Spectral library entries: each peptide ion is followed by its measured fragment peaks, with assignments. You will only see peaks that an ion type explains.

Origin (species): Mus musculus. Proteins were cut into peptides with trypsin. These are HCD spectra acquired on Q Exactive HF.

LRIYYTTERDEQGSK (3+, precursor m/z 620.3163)
<peaks>
1. m/z: 101.071; Int: 0.062 Q immonium
2. m/z: 102.055; Int: 0.092 E immonium
3. m/z: 129.102; Int: 1.000 y1-H2O
4. m/z: 130.086; Int: 0.725 y1-NH3
5. m/z: 136.076; Int: 0.361 Y immonium
6. m/z: 147.113; Int: 0.790 y1
7. m/z: 216.134; Int: 0.152 y2-H2O
8. m/z: 234.145; Int: 0.340 y2
9. m/z: 253.166; Int: 0.338 b2-NH3
10. m/z: 270.192; Int: 0.168 b2
11. m/z: 291.167; Int: 0.291 y3
12. m/z: 402.196; Int: 0.085 y4-NH3
13. m/z: 410.201; Int: 0.155 y7^2
14. m/z: 419.228; Int: 0.174 y4
15. m/z: 546.339; Int: 0.190 b4
16. m/z: 548.269; Int: 0.141 y5
17. m/z: 598.822; Int: 0.111 b9^2
18. m/z: 599.325; Int: 0.111 b9^2 iso1
19. m/z: 614.313; Int: 0.678 parent-H2O^3
20. m/z: 614.646; Int: 0.947 parent-NH3^3
21. m/z: 656.340; Int: 0.506 b10^2
22. m/z: 663.301; Int: 0.096 y6
23. m/z: 709.404; Int: 0.197 b5
24. m/z: 720.861; Int: 0.645 b11^2
25. m/z: 738.830; Int: 0.229 y12^2
26. m/z: 784.888; Int: 0.511 b12^2
27. m/z: 795.379; Int: 0.329 y13^2
28. m/z: 804.891; Int: 0.097 b13-NH3^2
29. m/z: 805.389; Int: 0.117 b13-NH3^2 iso1
30. m/z: 810.451; Int: 0.056 b6
31. m/z: 813.401; Int: 0.981 b13^2
32. m/z: 847.904; Int: 0.291 b14-H2O^2
33. m/z: 856.916; Int: 0.648 b14^2
34. m/z: 857.417; Int: 0.798 b14^2 iso1
35. m/z: 1040.541; Int: 0.097 b8
</peaks>
Certainty: firm, 99%

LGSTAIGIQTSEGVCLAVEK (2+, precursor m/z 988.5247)
<peaks>
1. m/z: 101.071; Int: 0.102 Q immonium
2. m/z: 129.103; Int: 0.170 y1-H2O
3. m/z: 130.086; Int: 0.089 y1-NH3
4. m/z: 147.113; Int: 0.187 y1
5. m/z: 171.113; Int: 0.110 b2
6. m/z: 240.134; Int: 0.049 b3-H2O
7. m/z: 242.149; Int: 0.107 internal-IQ
8. m/z: 258.145; Int: 0.127 b3
9. m/z: 276.155; Int: 0.124 y2
10. m/z: 299.136; Int: 0.177 internal-QTS-H2O
11. m/z: 317.145; Int: 0.228 internal-QTS
12. m/z: 341.181; Int: 0.093 b4-H2O
13. m/z: 355.237; Int: 0.047 internal-AIGI
14. m/z: 375.225; Int: 0.107 y3
15. m/z: 402.236; Int: 0.118 a5
16. m/z: 412.217; Int: 0.344 b5-H2O
17. m/z: 430.231; Int: 0.498 b5
18. m/z: 446.262; Int: 0.159 y4
19. m/z: 515.321; Int: 0.157 a6
20. m/z: 525.302; Int: 0.137 b6-H2O
21. m/z: 543.313; Int: 0.147 b6
22. m/z: 559.350; Int: 0.046 y5
23. m/z: 582.327; Int: 0.137 b7-H2O
24. m/z: 600.340; Int: 0.191 b7
25. m/z: 662.357; Int: 0.202 y6
26. m/z: 695.414; Int: 0.057 b8-H2O
27. m/z: 818.451; Int: 0.204 y8
28. m/z: 947.481; Int: 0.144 y9
29. m/z: 979.506; Int: 0.118 parent-H2O^2
30. m/z: 1034.522; Int: 0.240 y10
31. m/z: 1135.569; Int: 0.371 y11
32. m/z: 1245.618; Int: 0.056 y12-H2O
33. m/z: 1246.596; Int: 0.252 y12-NH3
34. m/z: 1263.627; Int: 0.575 y12
35. m/z: 1376.727; Int: 0.182 y13
36. m/z: 1433.732; Int: 1.000 y14
37. m/z: 1546.823; Int: 0.227 y15
</peaks>
Certainty: firm, 99%

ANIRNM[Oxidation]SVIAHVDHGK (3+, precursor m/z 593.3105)
<peaks>
1. m/z: 110.072; Int: 1.000 H immonium
2. m/z: 129.102; Int: 0.821 y1-H2O
3. m/z: 130.086; Int: 0.608 y1-NH3
4. m/z: 147.113; Int: 0.950 y1
5. m/z: 186.087; Int: 0.110 b2
6. m/z: 195.087; Int: 0.114 internal-HG
7. m/z: 204.134; Int: 0.287 y2
8. m/z: 341.193; Int: 0.467 y3
9. m/z: 346.677; Int: 0.385 y6^2
10. m/z: 393.190; Int: 0.104 b7-H2O^2
11. m/z: 402.198; Int: 0.102 b7^2
12. m/z: 456.224; Int: 0.109 y4
13. m/z: 537.280; Int: 0.112 y5-H2O
14. m/z: 555.293; Int: 0.295 y5
15. m/z: 571.975; Int: 0.461 parent-CH4SO^3
16. m/z: 587.297; Int: 0.281 parent-H2O^3
17. m/z: 692.339; Int: 0.474 y6
18. m/z: 763.382; Int: 0.568 y7
19. m/z: 785.375; Int: 0.097 b7-H2O
20. m/z: 803.388; Int: 0.232 b7
21. m/z: 838.457; Int: 0.095 b8-CH4SO
22. m/z: 876.467; Int: 0.528 y8
23. m/z: 902.449; Int: 0.417 b8
24. m/z: 1086.572; Int: 0.264 b10
</peaks>
Certainty: firm, 99%